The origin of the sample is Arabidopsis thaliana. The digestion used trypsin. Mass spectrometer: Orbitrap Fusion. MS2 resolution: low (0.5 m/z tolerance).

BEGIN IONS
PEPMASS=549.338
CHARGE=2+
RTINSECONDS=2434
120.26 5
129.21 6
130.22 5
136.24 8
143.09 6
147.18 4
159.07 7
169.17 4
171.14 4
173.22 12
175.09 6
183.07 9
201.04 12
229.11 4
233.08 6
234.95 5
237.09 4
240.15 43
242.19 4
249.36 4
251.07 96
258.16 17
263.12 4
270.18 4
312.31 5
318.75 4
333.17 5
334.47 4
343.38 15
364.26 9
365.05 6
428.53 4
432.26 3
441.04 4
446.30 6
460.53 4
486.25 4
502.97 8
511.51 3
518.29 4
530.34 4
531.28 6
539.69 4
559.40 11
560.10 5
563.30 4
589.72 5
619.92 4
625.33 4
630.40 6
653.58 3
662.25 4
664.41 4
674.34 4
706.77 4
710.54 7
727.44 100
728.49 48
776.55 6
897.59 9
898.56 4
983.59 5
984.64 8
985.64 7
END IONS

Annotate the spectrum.
175.09	y1
432.26	y4
531.28	y5
897.59	y9
984.64	y10
201.04	b2
258.16	b3
183.07	b2-18
240.15	b3-18
173.22	a2
898.56	y9 13C

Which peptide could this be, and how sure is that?
LSGPVLVLGSR, confident